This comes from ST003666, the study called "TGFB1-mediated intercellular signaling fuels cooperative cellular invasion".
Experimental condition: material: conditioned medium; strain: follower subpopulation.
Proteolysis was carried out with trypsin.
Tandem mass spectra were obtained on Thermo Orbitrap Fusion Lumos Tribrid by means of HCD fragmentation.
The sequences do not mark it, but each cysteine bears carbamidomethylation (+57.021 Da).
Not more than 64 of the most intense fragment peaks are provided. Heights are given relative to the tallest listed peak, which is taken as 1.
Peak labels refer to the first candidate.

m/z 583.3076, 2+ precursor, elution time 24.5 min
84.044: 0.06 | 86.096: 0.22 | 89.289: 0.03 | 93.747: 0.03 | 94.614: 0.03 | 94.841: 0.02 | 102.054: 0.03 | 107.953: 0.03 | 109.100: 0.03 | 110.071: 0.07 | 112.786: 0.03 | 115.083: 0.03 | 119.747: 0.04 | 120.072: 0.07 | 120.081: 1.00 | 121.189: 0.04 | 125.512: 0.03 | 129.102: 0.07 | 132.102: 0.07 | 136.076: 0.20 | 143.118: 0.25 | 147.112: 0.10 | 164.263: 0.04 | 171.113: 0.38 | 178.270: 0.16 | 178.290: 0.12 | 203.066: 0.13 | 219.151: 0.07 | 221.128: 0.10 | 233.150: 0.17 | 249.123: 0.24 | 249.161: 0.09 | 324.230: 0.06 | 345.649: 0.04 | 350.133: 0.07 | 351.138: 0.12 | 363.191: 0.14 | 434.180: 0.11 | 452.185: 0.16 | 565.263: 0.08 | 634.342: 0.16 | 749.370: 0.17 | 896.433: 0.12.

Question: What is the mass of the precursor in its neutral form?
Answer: It is 1164.601 Da, since (m/z − 1.00728) × 2 gives that value.

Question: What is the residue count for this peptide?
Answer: It contains 11 residues.

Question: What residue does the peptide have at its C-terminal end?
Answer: Lysine (K).

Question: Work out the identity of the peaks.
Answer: 147.112 [y1 +K], 363.191 [y3 +SE], 634.342 [y6 +TGL], 749.370 [y7 +D], 896.433 [y8 +F], 171.113 [b2 +VA], 129.102 [y1-H2O], 143.118 [a2], 84.044 [imm(E-H2O)], 86.096 [imm(L/I)], 102.054 [imm(E)], 120.081 [imm(F)]

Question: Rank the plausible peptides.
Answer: VAVFDTGLSEK
Assignment confidence: confident, 99%

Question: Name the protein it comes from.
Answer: Membrane-bound transcription factor site-1 protease (MBTPS1, Q14703), residues 214 to 224.

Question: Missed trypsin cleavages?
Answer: None were missed.

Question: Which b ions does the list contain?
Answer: b2.

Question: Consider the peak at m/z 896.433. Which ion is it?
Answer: The peak at m/z 896.433 is y8: the last 8 residues (FDTGLSEK), charge 1+.